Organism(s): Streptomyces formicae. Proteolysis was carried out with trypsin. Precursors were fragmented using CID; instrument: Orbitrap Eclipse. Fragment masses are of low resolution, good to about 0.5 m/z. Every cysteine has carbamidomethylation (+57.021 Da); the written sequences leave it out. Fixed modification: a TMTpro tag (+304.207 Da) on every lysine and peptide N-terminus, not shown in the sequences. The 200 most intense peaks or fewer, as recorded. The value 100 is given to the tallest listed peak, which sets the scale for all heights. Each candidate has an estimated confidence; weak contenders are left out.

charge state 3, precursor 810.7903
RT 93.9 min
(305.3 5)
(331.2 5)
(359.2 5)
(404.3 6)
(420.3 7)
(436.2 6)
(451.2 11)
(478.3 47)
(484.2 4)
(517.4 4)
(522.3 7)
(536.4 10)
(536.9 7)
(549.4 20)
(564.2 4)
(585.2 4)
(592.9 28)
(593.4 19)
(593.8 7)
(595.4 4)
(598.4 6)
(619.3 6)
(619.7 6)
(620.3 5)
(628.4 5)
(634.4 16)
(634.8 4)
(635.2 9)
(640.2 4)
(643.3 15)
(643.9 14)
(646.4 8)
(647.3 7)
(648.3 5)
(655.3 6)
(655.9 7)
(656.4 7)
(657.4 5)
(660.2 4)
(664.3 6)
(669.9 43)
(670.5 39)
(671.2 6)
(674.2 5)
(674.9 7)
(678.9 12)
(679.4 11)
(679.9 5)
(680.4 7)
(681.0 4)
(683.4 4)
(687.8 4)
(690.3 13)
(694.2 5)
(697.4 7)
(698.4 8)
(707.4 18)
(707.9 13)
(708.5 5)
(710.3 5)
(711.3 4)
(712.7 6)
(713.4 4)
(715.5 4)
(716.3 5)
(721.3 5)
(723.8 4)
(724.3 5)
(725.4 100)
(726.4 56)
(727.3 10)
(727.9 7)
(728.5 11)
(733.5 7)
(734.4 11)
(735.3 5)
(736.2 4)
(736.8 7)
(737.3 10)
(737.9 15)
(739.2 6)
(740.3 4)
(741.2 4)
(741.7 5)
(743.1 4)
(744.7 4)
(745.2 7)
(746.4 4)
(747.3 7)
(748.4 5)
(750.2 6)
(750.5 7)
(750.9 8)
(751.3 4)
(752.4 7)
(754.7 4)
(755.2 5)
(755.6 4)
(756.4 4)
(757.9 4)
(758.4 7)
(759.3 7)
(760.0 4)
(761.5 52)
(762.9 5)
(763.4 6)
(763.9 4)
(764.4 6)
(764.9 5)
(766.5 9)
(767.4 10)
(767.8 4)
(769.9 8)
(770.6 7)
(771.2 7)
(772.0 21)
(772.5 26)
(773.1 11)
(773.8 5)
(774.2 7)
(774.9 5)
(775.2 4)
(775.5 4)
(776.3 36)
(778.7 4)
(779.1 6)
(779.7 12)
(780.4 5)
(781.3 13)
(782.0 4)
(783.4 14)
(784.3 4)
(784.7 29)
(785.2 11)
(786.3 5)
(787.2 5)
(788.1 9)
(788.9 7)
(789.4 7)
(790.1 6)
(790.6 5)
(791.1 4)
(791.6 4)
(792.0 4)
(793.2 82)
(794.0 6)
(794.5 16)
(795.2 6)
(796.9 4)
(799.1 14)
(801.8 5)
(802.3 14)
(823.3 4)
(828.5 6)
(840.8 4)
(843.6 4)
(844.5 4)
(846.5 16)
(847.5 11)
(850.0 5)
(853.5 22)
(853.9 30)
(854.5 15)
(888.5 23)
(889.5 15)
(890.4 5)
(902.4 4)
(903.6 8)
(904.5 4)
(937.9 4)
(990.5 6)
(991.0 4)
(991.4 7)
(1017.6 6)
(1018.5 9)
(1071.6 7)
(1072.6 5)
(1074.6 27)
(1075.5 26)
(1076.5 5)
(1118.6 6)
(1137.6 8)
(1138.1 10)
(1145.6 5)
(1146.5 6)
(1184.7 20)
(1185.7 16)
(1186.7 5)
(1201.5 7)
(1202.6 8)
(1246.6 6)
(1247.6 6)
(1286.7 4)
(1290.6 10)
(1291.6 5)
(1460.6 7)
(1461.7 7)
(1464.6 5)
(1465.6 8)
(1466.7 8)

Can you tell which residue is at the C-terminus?
Arginine, written R.

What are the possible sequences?
VLESLGPAITAGEYPPGSVLR
Match probability: 0.99

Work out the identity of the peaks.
[(725.4, "y7"), (888.5, "y8"), (1017.6, "y9"), (1074.6, "y10"), (1145.6, "y11"), (1246.6, "y12"), (793.2, "y16^2"), (404.3, "b1"), (517.4, "b2"), (646.4, "b3"), (733.5, "b4"), (846.5, "b5"), (903.6, "b6"), (1071.6, "b8"), (1184.7, "b9"), (643.3, "b10^2"), (678.9, "b11^2"), (772.0, "b13^2"), (853.9, "b14^2"), (634.4, "b10-18^2"), (669.9, "b11-18^2"), (726.4, "y7 13C"), (847.5, "b5 13C"), (889.5, "y8 13C"), (904.5, "b6 13C"), (1072.6, "b8 13C"), (1185.7, "b9 13C")]

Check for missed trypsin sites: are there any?
No.

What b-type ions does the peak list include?
b1, b2, b3, b4, b5, b6, b8, b9, b10, b11, b13 and b14.

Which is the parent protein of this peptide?
Transcriptional regulator, GntR family (KY5_1533c, A0A291Q4A6), residues 12 to 32.

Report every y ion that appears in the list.
y7, y8, y9, y10, y11, y12 and y16.